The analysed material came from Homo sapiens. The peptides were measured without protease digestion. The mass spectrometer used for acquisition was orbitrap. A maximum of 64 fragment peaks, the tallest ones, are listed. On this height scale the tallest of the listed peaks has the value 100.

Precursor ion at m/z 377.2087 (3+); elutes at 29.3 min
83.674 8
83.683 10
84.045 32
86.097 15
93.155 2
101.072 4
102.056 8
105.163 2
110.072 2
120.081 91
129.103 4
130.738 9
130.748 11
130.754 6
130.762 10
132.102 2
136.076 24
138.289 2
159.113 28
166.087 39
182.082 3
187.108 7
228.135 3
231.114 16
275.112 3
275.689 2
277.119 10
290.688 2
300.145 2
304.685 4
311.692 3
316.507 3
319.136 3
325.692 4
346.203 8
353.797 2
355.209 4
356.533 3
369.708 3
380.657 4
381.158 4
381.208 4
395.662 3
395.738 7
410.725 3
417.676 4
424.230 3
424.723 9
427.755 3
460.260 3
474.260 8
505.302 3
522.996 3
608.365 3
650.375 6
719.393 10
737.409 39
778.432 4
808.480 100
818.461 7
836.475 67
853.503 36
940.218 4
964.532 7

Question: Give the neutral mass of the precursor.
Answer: 1128.604 Da, obtained as 3 × (m/z − 1.00728).

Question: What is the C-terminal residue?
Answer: It is phenylalanine (F).

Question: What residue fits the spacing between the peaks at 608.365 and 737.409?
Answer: The spacing comes out at 129.044. That corresponds to glutamate (E), residue mass 129.043.

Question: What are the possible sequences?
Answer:
1) SVKRHEVQF, probability 99%

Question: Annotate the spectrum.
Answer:
m/z 166.087: y1 +F
m/z 187.108: b2 +SV
m/z 608.365: b5 +KRH
m/z 304.685: b5++
m/z 737.409: b6 +E
m/z 836.475: b7 +V
m/z 964.532: b8 +Q
m/z 277.119: y2-NH3
m/z 719.393: b6-H2O
m/z 818.461: b7-H2O
m/z 474.260: b8-NH3++
m/z 159.113: a2
m/z 808.480: a7
m/z 228.135: internal-VQ
m/z 84.045: imm E-H2O
m/z 101.072: imm Q
m/z 102.056: imm E
m/z 110.072: imm H
m/z 120.081: imm F